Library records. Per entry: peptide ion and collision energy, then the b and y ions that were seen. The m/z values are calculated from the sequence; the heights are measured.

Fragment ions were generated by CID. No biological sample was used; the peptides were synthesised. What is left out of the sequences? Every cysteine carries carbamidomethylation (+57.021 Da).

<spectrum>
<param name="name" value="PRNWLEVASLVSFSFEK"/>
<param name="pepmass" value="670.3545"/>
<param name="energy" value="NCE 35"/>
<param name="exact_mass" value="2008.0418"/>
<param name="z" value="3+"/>
<MZ>276.155 398.709 422.216 423.224 448.243 478.758 483.761 510.256 522.274 527.277 554.283 557.793 583.819 607.327 633.354 657.324 676.870 728.390 744.356 750.404 793.920 796.410 843.425 867.454 895.478 931.975 956.509 966.516 1043.541 1053.548 1114.578 1166.632</MZ>
<height>2 19 4 27 15 13 23 25 6 27 6 12 63 4 100 48 2 4 75 8 40 13 94 12 8 37 10 8 15 2 6 4</height>
<ann>"y(2)" "b(6)(2+)" "y(7)(2+)" "y(3)" "b(7)(2+)" "y(8)(2+)" "b(8)(2+)" "y(4)" "y(9)(2+)" "b(9)(2+)" "b(4)" "y(10)(2+)" "b(10)(2+)" "y(11)(2+)" "b(11)(2+)" "y(5)" "b(12)(2+)" "y(13)(2+)" "y(6)" "b(13)(2+)" "b(14)(2+)" "b(6)" "y(7)" "b(15)(2+)" "b(7)" "b(16)(2+)" "y(8)" "b(8)" "y(9)" "b(9)" "y(10)" "b(10)"</ann>
</spectrum>

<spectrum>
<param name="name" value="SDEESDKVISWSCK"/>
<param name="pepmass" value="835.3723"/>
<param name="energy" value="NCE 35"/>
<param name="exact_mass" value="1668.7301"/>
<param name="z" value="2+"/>
<MZ>307.143 394.175 461.151 580.255 605.300 663.210 667.287 669.822 734.343 780.371 791.305 879.439 890.374 1003.458 1007.534 1090.490 1122.561 1209.593 1276.569 1363.601</MZ>
<height>14 27 14 23 9 14 95 18 100 73 18 41 45 45 36 9 14 23 14 5</height>
<ann>"y(2)" "y(3)" "b(4)" "y(4)" "y(10)(2+)" "b(6)" "y(5)" "y(11)(2+)" "y(12)(2+)" "y(6)" "b(7)" "y(7)" "b(8)" "b(9)" "y(8)" "b(10)" "y(9)" "y(10)" "b(11)" "b(12)"</ann>
</spectrum>

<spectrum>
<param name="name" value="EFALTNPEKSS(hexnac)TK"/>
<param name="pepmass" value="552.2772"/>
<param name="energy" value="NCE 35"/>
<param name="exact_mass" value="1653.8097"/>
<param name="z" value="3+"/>
<MZ>277.118 348.155 377.203 441.724 461.239 490.251 538.272 597.796 625.304 654.338 689.857</MZ>
<height>3 2 1 1 2 8 4 100 1 39 52</height>
<ann>"b(2)" "b(3)" "y(5)(2+)" "y(6)(2+)" "b(4)" "y(7)(2+)" "y(3)" "y(9)(2+)" "y(4)" "y(10)(2+)" "y(11)(2+)"</ann>
</spectrum>

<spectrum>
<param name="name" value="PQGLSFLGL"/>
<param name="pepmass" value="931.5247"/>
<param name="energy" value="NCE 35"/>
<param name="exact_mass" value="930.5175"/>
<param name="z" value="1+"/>
<MZ>283.140 396.224 449.276 483.256 536.308 630.325 706.413 743.409 800.430 834.472</MZ>
<height>18 39 3 19 8 43 13 100 46 6</height>
<ann>"b(3)" "b(4)" "y(4)" "b(5)" "y(5)" "b(6)" "y(7)" "b(7)" "b(8)" "y(8)"</ann>
</spectrum>

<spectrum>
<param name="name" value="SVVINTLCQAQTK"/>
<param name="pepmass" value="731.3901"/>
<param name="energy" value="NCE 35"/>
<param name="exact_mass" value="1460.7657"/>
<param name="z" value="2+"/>
<MZ>248.160 286.176 376.219 399.260 447.256 475.242 513.303 532.264 575.315 588.806 614.351 638.340 687.874 735.345 848.429 887.466 949.477 1015.524 1063.520 1086.561 1176.604 1214.620 1275.673 1315.667</MZ>
<height>19 28 31 20 29 2 12 4 30 36 15 54 6 5 37 9 40 16 100 30 29 40 4 18</height>
<ann>"y(2)" "b(3)" "y(3)" "b(4)" "y(4)" "y(8)(2+)" "b(5)" "y(9)(2+)" "y(5)" "y(10)(2+)" "b(6)" "y(11)(2+)" "y(12)(2+)" "y(6)" "y(7)" "b(8)" "y(8)" "b(9)" "y(9)" "b(10)" "y(10)" "b(11)" "y(11)" "b(12)"</ann>
</spectrum>

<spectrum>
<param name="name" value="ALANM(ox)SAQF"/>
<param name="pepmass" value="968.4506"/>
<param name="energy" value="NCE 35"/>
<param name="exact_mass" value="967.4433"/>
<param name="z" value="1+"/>
<MZ>294.145 452.214 517.244 599.249 604.276 675.313 713.292 784.329 803.372 897.413</MZ>
<height>1 3 13 10 11 36 32 64 100 4</height>
<ann>"y(2)" "y(4)" "b(5)" "y(5)" "b(6)" "b(7)" "y(6)" "y(7)" "b(8)" "y(8)"</ann>
</spectrum>

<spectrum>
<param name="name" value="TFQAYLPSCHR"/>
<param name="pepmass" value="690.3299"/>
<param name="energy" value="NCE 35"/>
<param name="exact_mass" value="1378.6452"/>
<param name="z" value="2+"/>
<MZ>249.123 312.178 377.182 448.219 472.209 559.241 566.272 611.282 639.806 656.293 724.366 769.377 932.441 1003.478 1131.536 1205.541</MZ>
<height>2 1 5 7 1 5 15 9 3 100 13 35 27 18 4 2</height>
<ann>"b(2)" "y(2)" "b(3)" "b(4)" "y(3)" "y(4)" "y(9)(2+)" "b(5)" "y(10)(2+)" "y(5)" "b(6)" "y(6)" "y(7)" "y(8)" "y(9)" "b(10)"</ann>
</spectrum>

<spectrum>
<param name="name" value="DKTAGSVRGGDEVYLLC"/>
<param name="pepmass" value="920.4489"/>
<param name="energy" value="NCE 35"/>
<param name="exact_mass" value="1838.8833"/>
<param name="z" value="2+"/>
<MZ>292.133 405.217 568.280 587.278 636.813 659.336 667.348 684.335 712.846 718.344 748.364 774.886 796.391 798.888 815.437 831.428 862.935 872.458 911.418 929.480 1025.461 1044.507 1173.549 1181.562 1272.618 1280.630 1367.662 1424.684 1435.681 1495.721 1548.765 1596.769 1661.849</MZ>
<height>4 3 5 2 3 2 2 2 1 6 2 52 2 3 7 100 20 2 10 3 2 12 4 3 14 2 1 3 10 2 9 2 2</height>
<ann>"y(2)" "y(3)" "y(4)" "b(12)(2+)" "b(13)(2+)" "b(7)" "y(5)" "y(12)(2+)" "y(13)(2+)" "b(14)(2+)" "y(14)(2+)" "b(15)(2+)" "y(6)" "y(15)(2+)" "b(8)" "b(16)(2+)" "y(16)(2+)" "b(9)" "y(7)" "b(10)" "y(9)" "b(11)" "b(12)" "y(10)" "b(13)" "y(11)" "y(12)" "y(13)" "b(14)" "y(14)" "b(15)" "y(15)" "b(16)"</ann>
</spectrum>

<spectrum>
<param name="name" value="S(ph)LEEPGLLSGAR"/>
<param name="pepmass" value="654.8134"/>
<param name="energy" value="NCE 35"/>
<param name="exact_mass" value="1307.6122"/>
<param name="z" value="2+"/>
<MZ>246.156 281.090 303.178 385.730 390.210 410.132 450.251 503.294 514.772 539.175 616.378 636.228 673.399 770.452 806.333 899.495 919.417 1006.449 1028.537 1063.471 1134.508</MZ>
<height>6 10 4 1 19 20 3 19 4 35 2 5 3 100 11 29 11 1 5 3 4</height>
<ann>"y(2)" "b(2)" "y(3)" "y(8)(2+)" "y(4)" "b(3)" "y(9)(2+)" "y(5)" "y(10)(2+)" "b(4)" "y(6)" "b(5)" "y(7)" "y(8)" "b(7)" "y(9)" "b(8)" "b(9)" "y(10)" "b(10)" "b(11)"</ann>
</spectrum>